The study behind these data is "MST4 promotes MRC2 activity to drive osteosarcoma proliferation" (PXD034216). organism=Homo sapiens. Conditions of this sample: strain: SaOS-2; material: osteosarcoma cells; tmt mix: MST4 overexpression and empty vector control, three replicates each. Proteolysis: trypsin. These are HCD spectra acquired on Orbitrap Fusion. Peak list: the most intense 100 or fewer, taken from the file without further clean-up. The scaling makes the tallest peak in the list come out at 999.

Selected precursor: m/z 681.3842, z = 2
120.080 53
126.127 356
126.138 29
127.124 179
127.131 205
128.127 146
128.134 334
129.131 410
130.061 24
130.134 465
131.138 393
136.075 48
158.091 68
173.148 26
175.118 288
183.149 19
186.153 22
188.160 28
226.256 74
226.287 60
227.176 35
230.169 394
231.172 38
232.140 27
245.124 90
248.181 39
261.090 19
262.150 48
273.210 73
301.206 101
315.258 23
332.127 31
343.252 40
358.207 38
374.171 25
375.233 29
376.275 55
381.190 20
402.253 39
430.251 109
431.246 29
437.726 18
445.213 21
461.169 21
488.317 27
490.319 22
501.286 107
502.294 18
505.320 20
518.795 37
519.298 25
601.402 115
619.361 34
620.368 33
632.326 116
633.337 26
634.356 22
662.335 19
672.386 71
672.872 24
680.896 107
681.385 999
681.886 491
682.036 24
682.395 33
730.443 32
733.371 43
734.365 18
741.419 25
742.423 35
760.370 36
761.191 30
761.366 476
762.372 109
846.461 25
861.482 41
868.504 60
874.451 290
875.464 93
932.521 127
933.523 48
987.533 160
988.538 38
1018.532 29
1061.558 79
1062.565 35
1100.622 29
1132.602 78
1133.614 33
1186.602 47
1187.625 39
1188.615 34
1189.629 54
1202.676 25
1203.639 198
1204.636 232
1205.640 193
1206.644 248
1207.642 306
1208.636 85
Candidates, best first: {"(+229.16)-AEAMEILLSR": "firm, 99%"}
Mods: a TMT 6/10/11-plex tag on the N-terminus | Chemical formula: C56[13C]4H105N14[15N]O18S | Calculated monoisotopic mass: 1360.7587 Da | Mass error: -3.6 ppm | Share of listed intensity explained: 72% | Bond coverage: 9 of 9 | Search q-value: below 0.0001 | From protein: Spermatogenesis-associated serine-rich protein 2 (SPATS2, Q86XZ4) | Residues: 297-306 | Protein's organism: Homo sapiens | Measured neutral mass: 1360.754 Da | Order not fixed by the main ion series: none
Peak annotations:
| m/z | ion |
|---|---|
| 681.385 | prec^2 |
| 681.886 | prec^2 M+1 |
| 761.366 | b5 |
| 130.134 | tag reporter |
| 129.131 | tag reporter |
| 230.169 | tag ion |
| 131.138 | tag reporter |
| 126.127 | tag reporter |
| 128.134 | tag reporter |
| 874.451 | b6 |
| 175.118 | y1 |
| 127.131 | tag reporter |
| 127.124 | tag reporter |
| 987.533 | b7 |
| 128.127 | tag reporter |
| 932.521 | y8 |
| 632.326 | b4 |
| 601.402 | y5 |
| 762.372 | b5 M+1 |
| 430.251 | b2 |
| 501.286 | b3 |
| 301.206 | b1 |
| 245.124 | y2-NH3 |
| 1061.558 | y9 |
| 273.210 | a1 |
| 672.386 | prec-H2O^2 |
| 158.091 | y1-NH3 |
| 933.523 | y8 M+1 |
| 262.150 | y2 |
| 733.371 | a5 |
| 861.482 | y7 |
| 402.253 | a2 |
| 358.207 | y3-NH3 |
| 988.538 | b7 M+1 |
| 231.172 | tag ion M+1 |
| 1062.565 | y9 M+1 |
| 227.176 | internal IL |
| 730.443 | y6 |
| 332.127 | internal EAM |
| 375.233 | y3 |
| 1100.622 | b8 |
| 431.246 | y7^2 |
| 488.317 | y4 |
| 374.171 | internal MEI |
| 846.461 | a6 |
| 672.872 | prec-NH3^2 |
| 445.213 | internal AMEI |
| 461.169 | internal EAME |
| 261.090 | internal ME |
| 502.294 | b3 M+1 |